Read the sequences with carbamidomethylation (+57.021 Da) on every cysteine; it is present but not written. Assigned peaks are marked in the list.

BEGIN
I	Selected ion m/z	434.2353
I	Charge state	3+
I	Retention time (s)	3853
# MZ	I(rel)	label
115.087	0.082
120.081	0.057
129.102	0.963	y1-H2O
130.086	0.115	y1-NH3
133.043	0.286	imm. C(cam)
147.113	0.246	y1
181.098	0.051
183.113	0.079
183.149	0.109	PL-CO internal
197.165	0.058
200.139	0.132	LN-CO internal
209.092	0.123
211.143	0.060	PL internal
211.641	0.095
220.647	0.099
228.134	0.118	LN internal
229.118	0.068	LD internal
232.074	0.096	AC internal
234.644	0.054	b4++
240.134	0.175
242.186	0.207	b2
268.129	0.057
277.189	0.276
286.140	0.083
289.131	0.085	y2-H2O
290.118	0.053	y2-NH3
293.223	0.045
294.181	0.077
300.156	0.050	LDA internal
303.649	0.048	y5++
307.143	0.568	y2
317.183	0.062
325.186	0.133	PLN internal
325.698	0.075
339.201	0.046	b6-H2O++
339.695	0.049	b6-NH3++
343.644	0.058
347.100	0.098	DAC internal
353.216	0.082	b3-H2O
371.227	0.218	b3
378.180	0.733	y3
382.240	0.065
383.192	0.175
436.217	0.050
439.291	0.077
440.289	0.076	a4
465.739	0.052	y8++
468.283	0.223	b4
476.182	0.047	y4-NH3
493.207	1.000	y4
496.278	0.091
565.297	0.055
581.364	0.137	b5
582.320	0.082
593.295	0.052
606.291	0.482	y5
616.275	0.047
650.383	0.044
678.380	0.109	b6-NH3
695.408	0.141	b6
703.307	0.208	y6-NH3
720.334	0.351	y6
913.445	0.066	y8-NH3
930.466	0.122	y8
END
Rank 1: LKEPLNLDACK (high, 99%)
PTMs: only the fixed ones
Error: -1.2 ppm
Matched intensity: 77%
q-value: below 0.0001
Protein match: Uroplakin-1b (Upk1b, Q9Z2C6)
Location: 196-206
Neutral mass: 1299.684 Da
Residues the ladder does not order: L1-K2

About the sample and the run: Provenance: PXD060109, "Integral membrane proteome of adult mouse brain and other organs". The biological source of the sample is Mus musculus. Protease used: trypsin.